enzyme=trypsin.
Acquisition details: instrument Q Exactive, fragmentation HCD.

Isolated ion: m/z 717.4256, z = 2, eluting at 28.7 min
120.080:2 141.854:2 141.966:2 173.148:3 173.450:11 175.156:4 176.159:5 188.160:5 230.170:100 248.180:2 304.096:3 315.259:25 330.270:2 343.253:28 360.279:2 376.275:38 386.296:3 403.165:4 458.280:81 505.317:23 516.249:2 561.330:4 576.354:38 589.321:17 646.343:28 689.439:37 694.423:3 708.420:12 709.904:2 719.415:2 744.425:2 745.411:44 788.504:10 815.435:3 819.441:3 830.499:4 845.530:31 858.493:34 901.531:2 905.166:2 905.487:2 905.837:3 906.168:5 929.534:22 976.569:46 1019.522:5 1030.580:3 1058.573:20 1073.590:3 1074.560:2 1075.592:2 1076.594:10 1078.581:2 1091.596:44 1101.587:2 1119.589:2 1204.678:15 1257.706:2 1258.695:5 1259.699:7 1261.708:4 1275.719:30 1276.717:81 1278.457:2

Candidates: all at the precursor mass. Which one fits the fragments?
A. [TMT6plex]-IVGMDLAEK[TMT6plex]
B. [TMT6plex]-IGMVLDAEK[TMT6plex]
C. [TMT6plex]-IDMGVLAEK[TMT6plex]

The answer is C, [TMT6plex]-IDMGVLAEK[TMT6plex]. Ion matches (b and y): 10 for A, 8 for B and 16 for C.

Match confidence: 0.99
Peak assignments: cleaved tag at 230.170, internal-DMG at 304.096, a1+ at 315.259, b1+ at 343.253, y1+ at 376.275, internal-DMGV at 403.165, b2+ at 458.280, y2+ at 505.317, a3+ at 561.330, y3+ at 576.354, b3+ at 589.321, b4+ at 646.343, y4+ at 689.439, prec-H2O++ at 708.420, b5+ at 745.411, y5+ at 788.504, a6+ at 830.499, y6+ at 845.530, b6+ at 858.493, a7+ at 901.531, b7+ at 929.534, y7+ at 976.569, a8+ at 1030.580, b8+ at 1058.573, y8-H2O+ at 1073.590, y8-NH3+ at 1074.560, y8+ at 1091.596